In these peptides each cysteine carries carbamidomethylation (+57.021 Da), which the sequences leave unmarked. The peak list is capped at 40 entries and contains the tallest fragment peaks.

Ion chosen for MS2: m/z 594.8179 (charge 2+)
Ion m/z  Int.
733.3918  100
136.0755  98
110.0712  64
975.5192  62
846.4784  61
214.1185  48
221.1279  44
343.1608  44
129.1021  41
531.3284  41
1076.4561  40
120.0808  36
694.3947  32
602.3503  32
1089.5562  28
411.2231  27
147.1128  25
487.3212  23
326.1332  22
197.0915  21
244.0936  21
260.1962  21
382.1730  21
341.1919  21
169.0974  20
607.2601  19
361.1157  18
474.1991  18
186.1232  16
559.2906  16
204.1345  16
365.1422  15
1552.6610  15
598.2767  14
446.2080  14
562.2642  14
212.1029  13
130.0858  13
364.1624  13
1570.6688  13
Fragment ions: 147.1128: y1 +K; 260.1962: y2 +I; 487.3212: y4 +NI; 602.3503: y5 +D; 733.3918: y6 +M; 846.4784: y7 +L; 975.5192: y8 +E; 1089.5562: y9 +N; 214.1185: b2 +VN; 343.1608: b3 +E; 129.1021: y1-18; 130.0858: y1-17; 197.0915: b2-17; 326.1332: b3-17; 186.1232: a2; 244.0936: int(NE); 361.1157: int(MDN); 474.1991: int(LMDN)
Potential peptides: {"VNELMDNIIK": 0.99}
Modifications: none | Molecular formula: C51H89N13O17S | Calculated mass: 1187.6220 Da | Cleavages seen: 8 of 9 | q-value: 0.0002 | Precursor neutral mass: 1187.621 Da | Residues the ladder does not order: N7-I8

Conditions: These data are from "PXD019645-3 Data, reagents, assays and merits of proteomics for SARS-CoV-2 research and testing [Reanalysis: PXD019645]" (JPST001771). Experimental condition: material: cells. For digestion, trypsin was used. Run on Orbitrap Fusion Lumos.